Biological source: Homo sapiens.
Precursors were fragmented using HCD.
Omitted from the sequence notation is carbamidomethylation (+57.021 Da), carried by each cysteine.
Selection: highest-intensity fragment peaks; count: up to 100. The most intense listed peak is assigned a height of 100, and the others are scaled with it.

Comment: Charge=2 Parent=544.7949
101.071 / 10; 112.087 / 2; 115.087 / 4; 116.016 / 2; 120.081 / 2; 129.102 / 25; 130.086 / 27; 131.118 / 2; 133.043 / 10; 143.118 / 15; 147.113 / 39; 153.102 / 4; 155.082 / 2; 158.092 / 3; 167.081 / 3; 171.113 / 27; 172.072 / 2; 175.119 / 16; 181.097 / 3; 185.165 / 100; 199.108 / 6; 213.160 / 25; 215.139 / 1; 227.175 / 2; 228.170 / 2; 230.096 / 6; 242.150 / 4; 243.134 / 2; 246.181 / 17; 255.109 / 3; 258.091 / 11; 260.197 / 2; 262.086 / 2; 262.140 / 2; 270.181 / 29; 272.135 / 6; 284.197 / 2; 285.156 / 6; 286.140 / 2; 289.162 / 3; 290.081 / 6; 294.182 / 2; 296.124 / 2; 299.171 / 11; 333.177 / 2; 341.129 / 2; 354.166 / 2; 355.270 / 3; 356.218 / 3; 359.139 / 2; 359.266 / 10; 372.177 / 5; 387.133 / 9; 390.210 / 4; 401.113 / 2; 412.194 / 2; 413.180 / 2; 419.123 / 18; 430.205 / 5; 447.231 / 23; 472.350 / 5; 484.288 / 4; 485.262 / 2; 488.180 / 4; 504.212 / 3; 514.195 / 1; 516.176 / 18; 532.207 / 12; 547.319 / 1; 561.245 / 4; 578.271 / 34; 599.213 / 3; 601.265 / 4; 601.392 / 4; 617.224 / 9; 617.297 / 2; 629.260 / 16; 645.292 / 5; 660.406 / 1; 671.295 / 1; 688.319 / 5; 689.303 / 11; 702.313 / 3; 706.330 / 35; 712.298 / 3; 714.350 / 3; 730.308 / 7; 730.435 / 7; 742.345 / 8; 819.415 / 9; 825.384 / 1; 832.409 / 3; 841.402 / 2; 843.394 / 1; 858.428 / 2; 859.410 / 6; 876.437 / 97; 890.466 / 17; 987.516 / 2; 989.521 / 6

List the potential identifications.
{"VIGLQMGTNR": 0.90}

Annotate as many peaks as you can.
185.165 [a2], 876.437 [y8], 706.330 [y6], 578.271 [y5], 270.181 [b3], 171.113 [int. IG], 213.160 [b2], 447.231 [y4], 175.119 [y1], 143.118 [int. IG-CO], 689.303 [y6-NH3], 299.171 [int. GLQ], 101.071 [immonium Q], 819.415 [y7], 859.410 [y8-NH3], 989.521 [y9], 272.135 [y2-NH3], 430.205 [y4-NH3], 688.319 [y6-H2O], 242.150 [int. LQ], 561.245 [y5-NH3], 390.210 [y3], 158.092 [y1-NH3], 289.162 [y2], 858.428 [y8-H2O], 112.087 [immonium R-NH3], 284.197 [int. IGL]

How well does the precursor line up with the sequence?
The calculated value is m/z 544.7977, and the resulting error is -5.1 ppm.

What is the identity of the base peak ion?
m/z 185.165 is labelled a2, which refers to the first 2 residues (VI), charge 1+, minus CO.

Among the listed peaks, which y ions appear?
y1, y2, y3, y4, y5, y6, y7, y8 and y9.